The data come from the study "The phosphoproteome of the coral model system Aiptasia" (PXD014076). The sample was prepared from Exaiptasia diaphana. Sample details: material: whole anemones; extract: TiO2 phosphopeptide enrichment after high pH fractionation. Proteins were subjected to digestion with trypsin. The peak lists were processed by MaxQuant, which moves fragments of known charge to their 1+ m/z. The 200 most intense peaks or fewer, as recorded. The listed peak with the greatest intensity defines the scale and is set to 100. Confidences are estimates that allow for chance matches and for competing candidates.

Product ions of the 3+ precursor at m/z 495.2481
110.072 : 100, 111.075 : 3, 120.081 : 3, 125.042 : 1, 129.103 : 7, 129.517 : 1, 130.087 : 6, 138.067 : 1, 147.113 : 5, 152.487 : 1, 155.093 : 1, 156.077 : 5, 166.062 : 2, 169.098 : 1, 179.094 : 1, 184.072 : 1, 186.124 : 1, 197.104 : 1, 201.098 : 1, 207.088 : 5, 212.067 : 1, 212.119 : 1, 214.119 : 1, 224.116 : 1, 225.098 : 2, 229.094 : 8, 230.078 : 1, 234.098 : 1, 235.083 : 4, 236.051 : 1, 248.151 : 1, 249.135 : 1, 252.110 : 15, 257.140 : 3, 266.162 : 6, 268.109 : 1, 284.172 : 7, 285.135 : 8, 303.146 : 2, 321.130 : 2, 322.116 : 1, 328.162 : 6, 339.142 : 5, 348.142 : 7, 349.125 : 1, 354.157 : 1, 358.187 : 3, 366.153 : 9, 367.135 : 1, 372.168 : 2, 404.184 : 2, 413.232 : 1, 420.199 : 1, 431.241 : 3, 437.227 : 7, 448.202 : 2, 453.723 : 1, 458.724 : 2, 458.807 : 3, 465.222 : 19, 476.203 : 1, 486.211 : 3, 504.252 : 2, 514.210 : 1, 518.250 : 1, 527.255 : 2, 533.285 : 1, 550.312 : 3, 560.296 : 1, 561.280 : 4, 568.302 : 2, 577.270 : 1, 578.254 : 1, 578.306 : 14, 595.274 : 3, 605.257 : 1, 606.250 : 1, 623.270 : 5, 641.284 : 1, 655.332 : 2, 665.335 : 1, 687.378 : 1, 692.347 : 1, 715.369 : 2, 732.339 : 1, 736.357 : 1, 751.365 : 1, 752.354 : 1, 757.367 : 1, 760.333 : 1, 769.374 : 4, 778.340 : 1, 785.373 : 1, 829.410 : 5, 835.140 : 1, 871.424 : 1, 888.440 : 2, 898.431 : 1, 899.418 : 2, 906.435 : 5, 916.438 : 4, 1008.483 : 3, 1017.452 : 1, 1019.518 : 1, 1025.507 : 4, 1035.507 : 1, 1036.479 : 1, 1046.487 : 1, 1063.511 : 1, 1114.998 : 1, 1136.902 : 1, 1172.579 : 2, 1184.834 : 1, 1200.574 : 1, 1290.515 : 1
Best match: HNNVIHNSHFHK
Conf.: 99%
Monoisotopic mass: 1482.7229 Da; Precursor mass error: -0.3 ppm; Share of listed intensity explained: 85%; Backbone bonds with an ion: 10 of 11; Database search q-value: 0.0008; Precursor neutral mass: 1482.722 Da; Residues the ladder does not order: H1-N2
Peak assignments:
147.11,y1
284.17,y2
431.24,y3
568.30,y4
655.33,y5
769.37,y6
906.44,y7
453.72,y7^2
1019.52,y8
252.11,b2
366.15,b3
465.22,b4
578.31,b5
715.37,b6
358.19,b6^2
829.41,b7
916.44,b8
458.72,b8^2
527.26,b9^2
1200.57,b10
129.10,y1-18
130.09,y1-17
266.16,y2-18
413.23,y3-18
751.37,y6-18
752.35,y6-17
234.10,b2-18
235.08,b2-17
348.14,b3-18
349.13,b3-17
560.30,b5-18
561.28,b5-17
898.43,b8-18
899.42,b8-17
1036.48,b9-17
518.25,b9-18^2
224.12,a2
437.23,a4
550.31,a5
888.44,a8
1172.58,a10
186.12,internal NV-28
197.10,internal SH-28
201.10,internal NN-28
207.09,internal SH-18
214.12,internal NV
225.10,internal SH
229.09,internal NN
257.14,internal HF-28
285.14,internal HF
321.13,internal HNS-18
328.16,internal NNV
339.14,internal HNS
354.16,internal SHF-18
372.17,internal SHF
476.20,internal HNSH
486.21,internal NSHF
110.07,immonium H
120.08,immonium F
111.08,immonium H isotope